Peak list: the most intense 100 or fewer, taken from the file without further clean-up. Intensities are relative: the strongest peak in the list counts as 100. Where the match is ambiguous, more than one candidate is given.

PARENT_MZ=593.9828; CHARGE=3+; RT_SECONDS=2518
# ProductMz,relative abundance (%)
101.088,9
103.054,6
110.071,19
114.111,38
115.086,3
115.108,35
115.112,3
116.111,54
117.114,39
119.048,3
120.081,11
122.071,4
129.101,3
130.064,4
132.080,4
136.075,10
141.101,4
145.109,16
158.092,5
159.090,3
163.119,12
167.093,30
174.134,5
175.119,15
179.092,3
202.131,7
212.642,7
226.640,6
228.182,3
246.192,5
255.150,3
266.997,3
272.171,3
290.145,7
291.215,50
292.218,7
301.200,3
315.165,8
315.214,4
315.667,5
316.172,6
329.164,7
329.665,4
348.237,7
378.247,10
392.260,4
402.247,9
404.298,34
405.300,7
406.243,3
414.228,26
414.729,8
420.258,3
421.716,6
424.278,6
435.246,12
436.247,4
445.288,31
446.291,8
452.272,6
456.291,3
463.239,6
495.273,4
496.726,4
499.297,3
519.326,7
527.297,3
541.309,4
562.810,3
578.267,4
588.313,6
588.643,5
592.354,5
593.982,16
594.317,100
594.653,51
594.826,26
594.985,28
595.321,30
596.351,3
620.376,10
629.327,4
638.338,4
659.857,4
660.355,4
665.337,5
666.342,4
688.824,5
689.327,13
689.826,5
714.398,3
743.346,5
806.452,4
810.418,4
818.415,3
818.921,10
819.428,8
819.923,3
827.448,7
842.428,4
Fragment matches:
116.111,reporter
291.215,y1
117.114,reporter
114.111,reporter
115.108,reporter
404.298,y2
110.071,imm H
145.109,tag ion
593.982,p^3
435.246,a3
120.081,imm F
136.075,imm Y
405.300,y2 M+1
202.131,b1
519.326,y3
292.218,y1 M+1
329.164,b4^2
463.239,b3
688.824,b10^2
174.134,a1
329.665,b4^2 M+1
436.247,a3 M+1
115.112,reporter
Interpretation: [+144.1021]-GNFH[+57.0215]AVYRDDLK[+144.1021]
Estimated confidence: good
Modified residues: an iTRAQ 4-plex tag on the N-terminus, carbamidomethylation on H4 and an iTRAQ 4-plex tag on K12 | Chemical formula: C74[13C]6H122N22[15N]2O22 | Explained intensity: 37% | Bonds covered: 6 of 11 | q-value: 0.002 | Order not fixed by the main ion series: N2-F3, A5-D9

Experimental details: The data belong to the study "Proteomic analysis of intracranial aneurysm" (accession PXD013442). The sample derives from Homo sapiens. Digestion of the proteins employed trypsin. Mass spectrometer LTQ Orbitrap, fragmentation HCD.